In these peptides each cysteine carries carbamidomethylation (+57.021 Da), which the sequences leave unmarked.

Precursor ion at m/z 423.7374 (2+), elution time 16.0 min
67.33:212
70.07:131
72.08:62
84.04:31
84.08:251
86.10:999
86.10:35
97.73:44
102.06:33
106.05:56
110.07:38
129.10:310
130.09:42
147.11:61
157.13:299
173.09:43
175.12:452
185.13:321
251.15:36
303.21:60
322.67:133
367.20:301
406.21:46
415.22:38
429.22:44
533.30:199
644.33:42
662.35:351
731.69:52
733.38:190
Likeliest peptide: LAETEKR 0.99
Explained intensity: 74%
Bond coverage: 6 of 6
From protein: Rabankyrin-5 (ANKFY1, Q9P2R3)
Fragment matches: y1 +R = 175.12, y2 +K = 303.21, y4 +TE = 533.30, y5 +E = 662.35, y6 +A = 733.38, y6++ = 367.20, b2 +LA = 185.13, b4 +ET = 415.22, y5-H2O++ = 322.67, a2 = 157.13, immonium E-H2O = 84.04, immonium K-NH3 = 84.08, immonium L/I = 86.10, immonium E = 102.06

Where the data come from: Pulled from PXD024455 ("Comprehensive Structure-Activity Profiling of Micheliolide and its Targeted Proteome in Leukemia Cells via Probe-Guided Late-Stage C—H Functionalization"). Derived from Homo sapiens. Experimental condition: strain: M9-ENL1; material: cell lysate; extract: neutravidin pull-down with biotinylated micheliolide probe. Proteins were proteolysed with trypsin. The fragmentation method was HCD, and the measurements were made on Q Exactive Plus.